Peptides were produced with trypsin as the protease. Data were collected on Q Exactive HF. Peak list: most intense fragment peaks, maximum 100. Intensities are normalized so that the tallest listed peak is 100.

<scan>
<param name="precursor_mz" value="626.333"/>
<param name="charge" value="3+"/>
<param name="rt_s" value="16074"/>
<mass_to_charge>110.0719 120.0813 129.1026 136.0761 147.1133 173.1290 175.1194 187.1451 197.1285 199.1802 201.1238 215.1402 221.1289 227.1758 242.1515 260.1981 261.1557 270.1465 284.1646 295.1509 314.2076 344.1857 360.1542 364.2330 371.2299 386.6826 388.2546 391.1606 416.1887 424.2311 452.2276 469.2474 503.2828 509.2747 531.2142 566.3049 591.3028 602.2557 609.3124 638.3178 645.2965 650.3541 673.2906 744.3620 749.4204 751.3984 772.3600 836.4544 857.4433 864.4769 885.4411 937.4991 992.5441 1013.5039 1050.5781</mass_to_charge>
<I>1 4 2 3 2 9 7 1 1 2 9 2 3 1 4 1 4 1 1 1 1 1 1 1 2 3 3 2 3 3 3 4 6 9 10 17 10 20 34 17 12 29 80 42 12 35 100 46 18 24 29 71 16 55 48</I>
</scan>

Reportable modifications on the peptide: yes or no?
Nope.

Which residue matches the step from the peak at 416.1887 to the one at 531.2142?
Gap: 115.0255 | Match: aspartate (D) | Residue mass: 115.0269

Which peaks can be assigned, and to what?
147.1133 y1 +K
261.1557 y2 +N
509.2747 y4 +TF
638.3178 y5 +E
751.3984 y6 +L
864.4769 y7 +I
992.5441 y8 +Q
416.1887 b4
531.2142 b5 +D
602.2557 b6 +A
673.2906 b7 +A
772.3600 b8 +V
386.6826 b8++
885.4411 b9 +L
1013.5039 b10 +Q
129.1026 y1-H2O
424.2311 y7-NH3++
645.2965 a7
744.3620 a8
857.4433 a9
199.1802 int IL-CO
227.1758 int IL
242.1515 int LQ
120.0813 immonium F

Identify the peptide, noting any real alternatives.
1. RGSDDAAVLQILETFNK (very strong, 99%)
Another precursor seems to contribute: SLLTSVFDQLK (2+), giving b2 201.1238, y2 260.1981, b3 314.2076, y3 388.2546, y4 503.2828, y5 650.3541, y6 749.4204, y7 836.4544, y8 937.4991, y9 1050.5781